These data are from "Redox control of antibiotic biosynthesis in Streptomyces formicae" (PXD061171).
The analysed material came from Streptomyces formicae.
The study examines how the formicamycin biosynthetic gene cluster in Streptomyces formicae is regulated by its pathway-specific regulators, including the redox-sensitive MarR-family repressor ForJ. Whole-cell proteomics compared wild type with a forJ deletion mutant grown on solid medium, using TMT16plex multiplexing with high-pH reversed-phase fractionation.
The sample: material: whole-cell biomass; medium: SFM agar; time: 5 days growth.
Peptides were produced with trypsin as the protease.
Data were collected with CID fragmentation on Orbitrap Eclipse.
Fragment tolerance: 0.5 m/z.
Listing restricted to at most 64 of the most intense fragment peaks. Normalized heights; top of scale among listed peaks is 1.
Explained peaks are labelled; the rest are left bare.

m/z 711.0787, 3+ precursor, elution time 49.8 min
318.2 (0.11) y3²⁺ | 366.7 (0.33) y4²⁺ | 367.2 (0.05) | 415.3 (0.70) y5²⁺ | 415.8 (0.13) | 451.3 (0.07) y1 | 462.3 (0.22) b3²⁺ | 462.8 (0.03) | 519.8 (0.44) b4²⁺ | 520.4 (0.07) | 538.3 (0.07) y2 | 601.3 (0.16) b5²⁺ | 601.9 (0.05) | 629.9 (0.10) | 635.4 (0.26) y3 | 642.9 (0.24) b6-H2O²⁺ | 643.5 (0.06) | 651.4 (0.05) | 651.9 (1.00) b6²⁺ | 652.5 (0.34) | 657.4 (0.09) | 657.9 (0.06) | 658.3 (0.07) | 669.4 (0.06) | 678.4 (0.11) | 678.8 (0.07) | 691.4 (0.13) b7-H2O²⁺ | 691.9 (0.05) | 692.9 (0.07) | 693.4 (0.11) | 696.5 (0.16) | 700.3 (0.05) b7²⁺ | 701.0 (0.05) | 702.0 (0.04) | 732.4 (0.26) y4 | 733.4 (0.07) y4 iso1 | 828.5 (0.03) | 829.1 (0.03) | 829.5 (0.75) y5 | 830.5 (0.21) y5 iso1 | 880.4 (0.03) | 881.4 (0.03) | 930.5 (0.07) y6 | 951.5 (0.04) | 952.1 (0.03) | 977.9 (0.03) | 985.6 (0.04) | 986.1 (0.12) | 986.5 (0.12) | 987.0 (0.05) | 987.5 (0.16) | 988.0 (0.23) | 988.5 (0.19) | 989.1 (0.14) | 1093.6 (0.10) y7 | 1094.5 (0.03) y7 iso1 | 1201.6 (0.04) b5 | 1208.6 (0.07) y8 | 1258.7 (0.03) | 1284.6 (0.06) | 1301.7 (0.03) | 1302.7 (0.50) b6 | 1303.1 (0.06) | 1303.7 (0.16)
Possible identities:
* [TMTpro]-K[TMTpro]ADDYTPPPSK[TMTpro] (firm)
Monoisotopic mass: 2130.2143 Da | Precursor error: +0.0 ppm | Intensity explained: 63% | Cleavages seen: 8 of 10 | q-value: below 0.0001 | From protein: Cell division protein CrgA (crgA, A0A291QBM8) | Position in protein: 9-19 | Taxon: Streptomyces formicae | Measured neutral mass: 2130.214 Da | Residues whose order the peaks leave open: K1-D3